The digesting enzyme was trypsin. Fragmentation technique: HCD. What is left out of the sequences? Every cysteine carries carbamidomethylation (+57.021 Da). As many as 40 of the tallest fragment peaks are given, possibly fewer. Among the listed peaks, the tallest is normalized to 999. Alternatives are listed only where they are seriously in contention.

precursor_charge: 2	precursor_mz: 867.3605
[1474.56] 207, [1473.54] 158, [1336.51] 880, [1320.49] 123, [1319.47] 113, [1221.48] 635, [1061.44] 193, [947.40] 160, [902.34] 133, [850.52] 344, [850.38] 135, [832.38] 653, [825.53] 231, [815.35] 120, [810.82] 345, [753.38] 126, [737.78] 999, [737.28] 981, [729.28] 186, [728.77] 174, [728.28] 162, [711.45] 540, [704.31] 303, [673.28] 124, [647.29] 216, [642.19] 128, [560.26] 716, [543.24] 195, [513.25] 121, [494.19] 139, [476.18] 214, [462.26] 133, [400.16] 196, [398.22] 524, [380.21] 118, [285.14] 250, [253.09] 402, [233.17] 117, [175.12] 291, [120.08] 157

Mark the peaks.
175.12,y1
560.26,y4
647.29,y5
704.31,y6
832.38,y7
947.40,y8
1061.44,y9
1221.48,y10
1336.51,y11
1473.54,y12
737.28,y12^2
810.82,y13^2
398.22,b3
513.25,b4
673.28,b5
902.34,b7
543.24,y4-17
815.35,y7-17
1319.47,y11-17
728.28,y12-18^2
728.77,y12-17^2
380.21,b3-18
233.17,a2
253.09,int. HD
285.14,int. FH
400.16,int. FHD
120.08,immonium F
729.28,y12-17^2 iso1
737.78,y12^2 iso1

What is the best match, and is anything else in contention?
IFHDCNDQGSPCQR (very strong)

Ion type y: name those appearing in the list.
y1, y4, y5, y6, y7, y8, y9, y10, y11, y12 and y13.

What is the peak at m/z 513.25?
m/z 513.25 = b4; the first 4 residues (IFHD), charge 1+.

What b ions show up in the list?
b3, b4, b5 and b7.

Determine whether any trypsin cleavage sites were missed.
The peptide contains none.